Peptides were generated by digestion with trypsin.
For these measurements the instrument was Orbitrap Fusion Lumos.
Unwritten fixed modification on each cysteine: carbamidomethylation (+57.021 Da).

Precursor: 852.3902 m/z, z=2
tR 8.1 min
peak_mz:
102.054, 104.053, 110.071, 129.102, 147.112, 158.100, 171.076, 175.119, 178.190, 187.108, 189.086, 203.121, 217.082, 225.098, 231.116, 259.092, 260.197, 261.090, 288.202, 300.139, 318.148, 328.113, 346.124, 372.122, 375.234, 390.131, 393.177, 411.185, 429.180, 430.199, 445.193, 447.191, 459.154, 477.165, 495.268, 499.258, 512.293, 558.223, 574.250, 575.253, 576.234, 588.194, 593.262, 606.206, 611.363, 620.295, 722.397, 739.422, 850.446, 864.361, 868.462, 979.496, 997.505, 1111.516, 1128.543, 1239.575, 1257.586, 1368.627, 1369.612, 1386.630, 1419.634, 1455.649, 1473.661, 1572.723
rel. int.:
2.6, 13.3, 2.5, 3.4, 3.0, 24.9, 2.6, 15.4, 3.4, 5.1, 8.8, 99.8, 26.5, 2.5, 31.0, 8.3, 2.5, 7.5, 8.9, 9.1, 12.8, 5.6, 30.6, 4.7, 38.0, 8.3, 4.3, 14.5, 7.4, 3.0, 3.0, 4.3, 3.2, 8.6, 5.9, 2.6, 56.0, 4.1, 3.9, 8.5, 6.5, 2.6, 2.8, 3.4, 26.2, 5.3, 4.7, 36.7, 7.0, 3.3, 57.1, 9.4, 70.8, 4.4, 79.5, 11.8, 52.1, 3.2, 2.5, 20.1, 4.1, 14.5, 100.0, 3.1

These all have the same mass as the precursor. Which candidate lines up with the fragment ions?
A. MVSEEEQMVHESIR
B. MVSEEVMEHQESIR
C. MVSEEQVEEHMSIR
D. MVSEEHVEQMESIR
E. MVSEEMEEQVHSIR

It's E: MVSEEMEEQVHSIR.

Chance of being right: 0.99
Fragment matches: 102.054 [E immonium] | 104.053 [M immonium] | 110.071 [H immonium] | 175.119 [y1] | 187.108 [internal VS] | 189.086 [internal SE-CO] | 203.121 [a2] | 217.082 [internal SE] | 225.098 [internal HS] | 231.116 [b2] | 259.092 [internal EE] | 261.090 [internal EM] | 288.202 [y2] | 300.139 [b3-H2O] | 318.148 [b3] | 328.113 [internal SEE-H2O] | 346.124 [internal SEE] | 372.122 [internal EEM-H2O] | 375.234 [y3] | 390.131 [internal EEM] | 429.180 [b4-H2O] | 445.193 [internal VSEE] | 447.191 [b4] | 477.165 [internal SEEM] | 495.268 [y4-NH3] | 499.258 [y8++] | 512.293 [y4] | 558.223 [b5-H2O] | 576.234 [b5] | 611.363 [y5] | 620.295 [y10-H2O++] | 722.397 [y6-NH3] | 739.422 [y6] | 850.446 [y7-H2O] | 868.462 [y7] | 979.496 [y8-H2O] | 997.505 [y8] | 1111.516 [y9-NH3] | 1128.543 [y9] | 1239.575 [y10-H2O] | 1257.586 [y10] | 1368.627 [y11-H2O] | 1369.612 [y11-NH3] | 1386.630 [y11] | 1455.649 [y12-H2O] | 1473.661 [y12] | 1572.723 [y13]